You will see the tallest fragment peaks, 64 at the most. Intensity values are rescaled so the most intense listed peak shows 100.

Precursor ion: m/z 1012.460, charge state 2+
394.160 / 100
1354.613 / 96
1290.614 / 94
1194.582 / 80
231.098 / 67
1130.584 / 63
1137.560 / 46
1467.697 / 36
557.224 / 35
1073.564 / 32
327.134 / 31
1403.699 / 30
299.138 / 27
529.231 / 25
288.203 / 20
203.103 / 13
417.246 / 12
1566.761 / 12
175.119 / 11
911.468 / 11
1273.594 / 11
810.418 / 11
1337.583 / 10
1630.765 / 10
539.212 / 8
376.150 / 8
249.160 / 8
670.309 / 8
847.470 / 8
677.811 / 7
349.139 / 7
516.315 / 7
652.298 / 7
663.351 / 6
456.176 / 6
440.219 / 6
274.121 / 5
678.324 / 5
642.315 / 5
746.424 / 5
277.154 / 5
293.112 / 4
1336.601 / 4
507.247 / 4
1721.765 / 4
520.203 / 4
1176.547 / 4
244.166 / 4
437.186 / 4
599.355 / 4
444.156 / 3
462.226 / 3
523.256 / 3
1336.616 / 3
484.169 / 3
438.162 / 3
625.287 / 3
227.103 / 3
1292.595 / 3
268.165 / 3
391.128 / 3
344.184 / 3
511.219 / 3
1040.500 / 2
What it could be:
* TEYYIC[Carbamidomethyl]GPETFM[Oxidation]VEIR, 99%
Formula: C90H134N20O29S2
Calculated monoisotopic mass: 2022.9067 Da
Cleavages seen: 14 of 15
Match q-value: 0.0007
Protein: nitric oxide dioxygenase (SMACR_05696, A0A8S8ZP45)
Neutral mass: 2022.905 Da
Residues the ladder does not order: T1-E2
Matched peaks: 175.119 (y1), 203.103 (a2), 227.103 (int PE), 231.098 (b2), 249.160 (int YI-CO), 274.121 (int IC[Carbamidomethyl]), 277.154 (int YI), 288.203 (y2), 293.112 (int EY), 299.138 (int YY-CO), 327.134 (int YY), 376.150 (b3-H2O), 394.160 (b3), 417.246 (y3), 437.186 (int YIC[Carbamidomethyl]), 440.219 (int YYI), 444.156 (int C[Carbamidomethyl]GPE), 456.176 (int EYY), 516.315 (y4), 529.231 (a4), 539.212 (b4-H2O), 557.224 (b4), 599.355 (y5-CH4SO), 642.315 (a5), 652.298 (b5-H2O), 663.351 (y5), 670.309 (b5), 677.811 (y11++), 746.424 (y6-CH4SO), 810.418 (y6), 847.470 (y7-CH4SO), 911.468 (y7), 1040.500 (y8), 1073.564 (y9-CH4SO), 1130.584 (y10-CH4SO), 1137.560 (y9), 1194.582 (y10), 1290.614 (y11-CH4SO), 1336.601 (y11-H2O), 1337.583 (y11-NH3), 1354.613 (y11), 1403.699 (y12-CH4SO), 1467.697 (y12), 1566.761 (y13-CH4SO), 1630.765 (y13)

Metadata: The sample is from Sordaria macrospora. The sample: material: mycelium; medium: Sordaria Westergaard's medium with 50 nM biotin and 40 mg/L arginine; time: 4 days growth; treatment: biotin boost 10 µM, 30 min; extract: biotin affinity purification (Strep-Tactin). The protease used was trypsin. Source instrument: Q Exactive HF. Note that fragments of known charge are reported as if singly charged.